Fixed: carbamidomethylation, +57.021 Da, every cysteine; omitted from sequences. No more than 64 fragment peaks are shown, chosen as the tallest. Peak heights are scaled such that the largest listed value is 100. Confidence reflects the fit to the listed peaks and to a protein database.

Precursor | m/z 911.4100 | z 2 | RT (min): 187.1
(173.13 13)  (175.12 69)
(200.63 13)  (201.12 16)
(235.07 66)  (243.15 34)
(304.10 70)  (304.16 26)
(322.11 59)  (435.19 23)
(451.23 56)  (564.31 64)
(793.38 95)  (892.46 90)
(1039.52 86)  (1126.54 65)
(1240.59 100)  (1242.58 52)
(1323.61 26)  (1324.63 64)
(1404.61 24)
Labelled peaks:
  175.12 y1
  304.16 y2
  451.23 y3
  564.31 y4
  793.38 y6
  892.46 y7
  1039.52 y8
  1126.54 y9
  1240.59 y10
  235.07 b2
  322.11 b3
  435.19 b4
  304.10 b3-H2O
  173.13 internal SI-CO
  201.12 internal SI
What it could be:
  AM(diox)SIM(ox)NSFVNDIFER 85%
PTMs: dioxidation on M2 and oxidation on M5; Formula: C77H120N20O27S2; Monoisotopic mass: 1820.8073 Da; Error: -1.0 ppm; Share of listed intensity explained: 81%; Backbone bonds with an ion: 12 of 14

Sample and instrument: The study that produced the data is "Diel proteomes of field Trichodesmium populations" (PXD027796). Experimental condition: organism: Trichodesmium; material: colonies of mixed morphology; setting: open ocean surface, subtropical Atlantic; extract: SDS protein extract, tryptic digest. Proteolytic enzyme: trypsin. Spectra from Q Exactive HF.